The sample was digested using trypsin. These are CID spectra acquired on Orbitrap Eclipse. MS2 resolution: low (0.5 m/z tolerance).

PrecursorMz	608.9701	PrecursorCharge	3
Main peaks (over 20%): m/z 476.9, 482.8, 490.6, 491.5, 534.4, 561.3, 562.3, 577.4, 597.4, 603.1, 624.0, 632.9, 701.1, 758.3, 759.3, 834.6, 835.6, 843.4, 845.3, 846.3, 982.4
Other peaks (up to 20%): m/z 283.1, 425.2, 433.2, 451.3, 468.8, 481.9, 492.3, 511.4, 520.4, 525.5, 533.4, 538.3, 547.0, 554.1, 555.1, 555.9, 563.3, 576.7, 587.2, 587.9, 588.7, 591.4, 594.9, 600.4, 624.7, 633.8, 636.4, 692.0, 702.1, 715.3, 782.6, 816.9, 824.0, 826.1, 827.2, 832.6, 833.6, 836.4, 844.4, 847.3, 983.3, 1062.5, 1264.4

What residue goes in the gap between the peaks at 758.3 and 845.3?
Taking the difference yields 87.0, in agreement with serine (S), residue mass 87.0.

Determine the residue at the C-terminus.
Arginine [R].

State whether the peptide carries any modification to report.
Yes, the peptide carries a TMTpro tag on the N-terminus.

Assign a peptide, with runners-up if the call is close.
(tmtpro)-QGAPGQHSGFEYSR, probability 99%

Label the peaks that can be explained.
425.2: y3
433.2: b1
481.9: b7-H2O^2
490.6: b7^2
491.5: y8^2
533.4: a3
534.4: b8^2
555.9: y9^2
561.3: b3
562.3: b3 iso1
603.1: precursor-H2O^3
624.0: y11-H2O^2
632.9: y11^2
636.4: b10^2
692.0: b11-H2O^2
701.1: b11^2
715.3: b5
758.3: y6
759.3: y6 iso1
782.6: b12^2
816.9: b13-H2O^2
826.1: b13^2
843.4: b6
844.4: b6 iso1
845.3: y7
846.3: y7 iso1
982.4: y8
983.3: y8 iso1
1264.4: y11

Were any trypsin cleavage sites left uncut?
Zero.

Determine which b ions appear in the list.
b1, b3, b5, b6, b7, b8, b10, b11, b12 and b13.

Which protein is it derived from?
Cystathionine gamma-lyase (CTH, P32929), residues 49 to 62.

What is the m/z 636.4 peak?
The peak at m/z 636.4 is assigned to b10^2, which represents the first 10 residues (QGAPGQHSGF), charge 2+.